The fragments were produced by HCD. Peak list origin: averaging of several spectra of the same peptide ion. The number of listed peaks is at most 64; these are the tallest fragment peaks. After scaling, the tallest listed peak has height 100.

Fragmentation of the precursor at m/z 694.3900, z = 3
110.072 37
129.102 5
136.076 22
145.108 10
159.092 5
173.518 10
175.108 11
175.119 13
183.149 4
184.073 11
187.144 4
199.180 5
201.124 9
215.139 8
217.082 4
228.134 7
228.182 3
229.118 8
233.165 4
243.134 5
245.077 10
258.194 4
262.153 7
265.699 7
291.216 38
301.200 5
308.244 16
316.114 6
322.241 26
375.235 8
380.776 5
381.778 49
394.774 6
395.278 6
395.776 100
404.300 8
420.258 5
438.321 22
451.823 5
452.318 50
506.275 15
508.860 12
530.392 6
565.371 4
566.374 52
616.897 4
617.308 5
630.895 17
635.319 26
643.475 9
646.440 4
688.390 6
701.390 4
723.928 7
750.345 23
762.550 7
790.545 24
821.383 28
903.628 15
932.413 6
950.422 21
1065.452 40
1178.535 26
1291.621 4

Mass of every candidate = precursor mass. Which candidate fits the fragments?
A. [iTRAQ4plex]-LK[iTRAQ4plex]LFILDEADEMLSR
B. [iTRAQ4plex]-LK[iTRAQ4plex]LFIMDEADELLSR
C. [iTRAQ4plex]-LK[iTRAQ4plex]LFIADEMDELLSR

A
The counts of b and y ions that match are 24 for A, 14 for B and 14 for C.

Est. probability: 0.99
Peak labels: [(395.776, "b4^2+"), (566.374, "b7^2+"), (452.318, "b5^2+"), (1065.452, "y9"), (821.383, "y7"), (1178.535, "y10"), (322.241, "b3^2+"), (635.319, "y5"), (790.545, "b4"), (750.345, "y6"), (950.422, "y8"), (630.895, "b8^2+"), (903.628, "b5"), (506.275, "y4"), (175.119, "y1"), (508.860, "b6^2+"), (145.108, "cleaved tag"), (245.077, "int(DE)"), (643.475, "b3"), (201.124, "int(LS)"), (375.235, "y3"), (229.118, "int(LD)"), (265.699, "b2^2+"), (262.153, "y2"), (723.928, "b10^2+"), (762.550, "a4"), (932.413, "y8-18"), (530.392, "b2"), (316.114, "int(DEA)"), (688.390, "parent-18^3+"), (617.308, "y5-18"), (217.082, "int(DE-28)"), (1291.621, "y11"), (258.194, "b1"), (646.440, "int(K[iTRAQ4plex]LFI)")]